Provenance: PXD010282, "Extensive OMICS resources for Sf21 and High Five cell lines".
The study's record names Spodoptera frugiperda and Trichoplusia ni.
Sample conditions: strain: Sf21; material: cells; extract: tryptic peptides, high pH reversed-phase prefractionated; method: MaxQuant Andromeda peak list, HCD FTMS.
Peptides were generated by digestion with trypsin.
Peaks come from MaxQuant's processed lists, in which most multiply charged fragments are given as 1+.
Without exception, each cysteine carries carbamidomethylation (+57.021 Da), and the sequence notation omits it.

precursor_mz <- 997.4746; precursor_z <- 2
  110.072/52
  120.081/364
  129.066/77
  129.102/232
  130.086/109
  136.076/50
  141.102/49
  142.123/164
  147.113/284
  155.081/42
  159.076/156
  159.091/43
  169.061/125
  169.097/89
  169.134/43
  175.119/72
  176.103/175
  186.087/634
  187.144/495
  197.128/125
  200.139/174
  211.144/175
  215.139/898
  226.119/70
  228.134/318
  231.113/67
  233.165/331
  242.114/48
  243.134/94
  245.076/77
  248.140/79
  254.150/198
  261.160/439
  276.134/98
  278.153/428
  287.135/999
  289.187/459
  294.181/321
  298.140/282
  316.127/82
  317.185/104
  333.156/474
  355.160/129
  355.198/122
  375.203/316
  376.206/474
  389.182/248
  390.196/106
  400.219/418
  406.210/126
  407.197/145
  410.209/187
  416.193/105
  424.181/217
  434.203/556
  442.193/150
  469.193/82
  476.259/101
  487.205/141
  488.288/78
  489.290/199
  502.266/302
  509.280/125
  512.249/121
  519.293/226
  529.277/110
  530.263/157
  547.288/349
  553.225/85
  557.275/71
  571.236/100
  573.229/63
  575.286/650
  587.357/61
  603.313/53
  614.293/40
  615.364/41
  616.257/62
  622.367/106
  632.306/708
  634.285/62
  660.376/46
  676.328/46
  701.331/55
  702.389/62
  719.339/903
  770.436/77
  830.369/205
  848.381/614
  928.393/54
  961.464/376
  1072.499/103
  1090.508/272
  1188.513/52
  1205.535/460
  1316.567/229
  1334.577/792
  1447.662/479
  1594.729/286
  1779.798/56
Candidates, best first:
* ITGQFIEDEIESGPAEMK - confident, 99%
Mods: none | Mass error: -0.2 ppm | Matched intensity: 72% | Bonds covered: 14 of 17 | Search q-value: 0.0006 | Observed mass: 1992.935 Da
Assigned peaks:
- y1, 147.113
- y2, 278.153
- y3, 407.197
- y5, 575.286
- y6, 632.306
- y7, 719.339
- y8, 848.381
- y9, 961.464
- y10, 1090.508
- y11, 1205.535
- y12, 1334.577
- y13, 1447.662
- y14, 1594.729
- y16, 1779.798
- b2, 215.139
- b4, 400.219
- b5, 547.288
- b6, 660.376
- y1-H2O, 129.102
- y1-NH3, 130.086
- y3-H2O, 389.182
- y5-H2O, 557.275
- y6-H2O, 614.293
- y7-H2O, 701.331
- y8-H2O, 830.369
- y10-H2O, 1072.499
- y11-NH3, 1188.513
- y12-H2O, 1316.567
- b2-H2O, 197.128
- b3-H2O, 254.150
- b5-H2O, 529.277
- b5-NH3, 530.263
- a2, 187.144
- a5, 519.293
- PA-CO internal, 141.102
- GP internal, 155.081
- TG internal, 159.076
- PA internal, 169.097
- GQ internal, 186.087
- GPA internal, 226.119
- FI-CO internal, 233.165
- SGP internal, 242.114
- IE internal, 243.134
- ED internal, 245.076
- QF-CO internal, 248.140
- FI internal, 261.160
- QF internal, 276.134
- TGQ internal, 287.135
- PAE internal, 298.140
- GQF internal, 333.156
- GPAE internal, 355.160
- TGQF internal, 434.203
- IEDE internal, 487.205
- Imm-F, 120.081